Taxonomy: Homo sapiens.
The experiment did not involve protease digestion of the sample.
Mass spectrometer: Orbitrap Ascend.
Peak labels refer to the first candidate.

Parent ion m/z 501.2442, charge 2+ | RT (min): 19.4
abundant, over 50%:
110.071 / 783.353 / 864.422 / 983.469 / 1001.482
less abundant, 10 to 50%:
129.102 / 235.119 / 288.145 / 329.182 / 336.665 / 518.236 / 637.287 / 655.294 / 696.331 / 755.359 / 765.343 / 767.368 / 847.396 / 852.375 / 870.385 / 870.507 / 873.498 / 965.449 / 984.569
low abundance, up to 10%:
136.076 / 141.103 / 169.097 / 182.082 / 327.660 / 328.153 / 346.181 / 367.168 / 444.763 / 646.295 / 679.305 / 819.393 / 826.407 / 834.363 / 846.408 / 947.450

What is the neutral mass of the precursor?
Applying (m/z − 1.00728) × 2 yields 1000.474 Da.

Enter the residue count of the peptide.
It has 9 residues.

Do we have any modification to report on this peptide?
No, none.

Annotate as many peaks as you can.
696.331  y6
767.368  y7
864.422  y8
235.119  b2
518.236  b5
655.294  b6
328.153  b6²⁺
783.353  b7
870.385  b8
329.182  y3-H2O
679.305  y6-NH3
846.408  y8-H2O
847.396  y8-NH3
288.145  b3-H2O
637.287  b6-H2O
765.343  b7-H2O
852.375  b8-H2O
755.359  a7
1001.482  prec
141.103  int PA-CO
169.097  int PA
646.295  int PAPDHQ
110.071  imm. H

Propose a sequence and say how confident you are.
HPAPDHQSL (confidence 99%)

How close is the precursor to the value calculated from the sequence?
The computed m/z is 501.2436; the error is therefore +1.2 ppm.